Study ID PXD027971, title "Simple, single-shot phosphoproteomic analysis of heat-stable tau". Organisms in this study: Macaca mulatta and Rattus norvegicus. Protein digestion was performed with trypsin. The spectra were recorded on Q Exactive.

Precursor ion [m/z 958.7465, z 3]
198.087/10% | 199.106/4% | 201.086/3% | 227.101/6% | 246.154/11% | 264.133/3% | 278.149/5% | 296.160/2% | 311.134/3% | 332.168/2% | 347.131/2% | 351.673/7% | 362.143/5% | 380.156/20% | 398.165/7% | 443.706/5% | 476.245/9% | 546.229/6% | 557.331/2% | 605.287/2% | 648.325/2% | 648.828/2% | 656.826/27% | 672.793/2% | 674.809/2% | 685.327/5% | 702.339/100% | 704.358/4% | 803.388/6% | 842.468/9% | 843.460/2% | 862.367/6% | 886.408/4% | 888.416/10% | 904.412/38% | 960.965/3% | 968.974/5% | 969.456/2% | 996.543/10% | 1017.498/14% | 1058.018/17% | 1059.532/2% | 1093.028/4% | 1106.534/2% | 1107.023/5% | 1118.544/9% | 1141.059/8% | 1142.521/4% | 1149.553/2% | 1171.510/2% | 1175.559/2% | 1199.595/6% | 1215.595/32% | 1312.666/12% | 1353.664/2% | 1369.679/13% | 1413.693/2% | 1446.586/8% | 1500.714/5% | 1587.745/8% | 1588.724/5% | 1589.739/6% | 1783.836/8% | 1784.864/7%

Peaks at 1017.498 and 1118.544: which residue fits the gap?
Gap: 101.046 | Match: threonine (T) | Residue mass: 101.048

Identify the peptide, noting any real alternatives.
EAQS[Phospho]PS[Phospho]PPHPVSMGPPTLW[Oxidation]PETEAR
Posterior probability: 99%
Close rivals: nothing close

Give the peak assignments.
y2 (246.154), y4 (476.245), y5 (605.287), y6 (702.339), y6²⁺ (351.673), y7 (904.412), y8 (1017.498), y9 (1118.544), y10 (1215.595), y11²⁺ (656.826), y12 (1369.679), y13 (1500.714), y14 (1587.745), y17²⁺ (960.965), y19²⁺ (1058.018), b2 (201.086), y7-H2O (886.408), y7-H2O²⁺ (443.706), y21-H3PO4²⁺ (1141.059), b3-H2O (311.134), b4-H3PO4 (398.165), int(PT) (199.106), int(PE) (227.101), int(PPT-H2O) (278.149), int(PPT) (296.160), int(PPH) (332.168)

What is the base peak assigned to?
That's y6 at m/z 702.339, in other words the last 6 residues (PETEAR), charge 1+.